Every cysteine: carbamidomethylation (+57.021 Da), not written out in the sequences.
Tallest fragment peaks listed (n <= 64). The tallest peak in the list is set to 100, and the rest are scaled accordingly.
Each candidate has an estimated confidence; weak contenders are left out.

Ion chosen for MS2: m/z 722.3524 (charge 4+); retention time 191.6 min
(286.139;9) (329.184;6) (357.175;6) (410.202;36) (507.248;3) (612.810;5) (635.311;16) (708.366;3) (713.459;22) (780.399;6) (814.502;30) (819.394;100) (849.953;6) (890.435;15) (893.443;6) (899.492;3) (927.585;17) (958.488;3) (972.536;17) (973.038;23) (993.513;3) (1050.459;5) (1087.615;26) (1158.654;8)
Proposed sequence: GNPTVEADVLLDNGIIGSACAPSGASTGSR
ID confidence: toss-up, 60%
Other contenders: another sequence or form, toss-up, 40%
Assignments:
286.14: internal-ADV
329.18: internal-IGSA
410.20: y9^2
507.25: y5
635.31: y7
819.39: y9
890.44: y10
1050.46: y11

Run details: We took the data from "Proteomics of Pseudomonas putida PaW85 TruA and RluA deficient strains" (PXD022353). Taxon: Pseudomonas putida KT2440. Sample conditions: strain: PaW85 (KT2440 isogenic); material: whole cells; genotype: truA deletion; medium: M9 glucose + casamino acids; time: mid-log phase. Proteins were digested with trypsin. For these measurements the instrument was LTQ Orbitrap XL.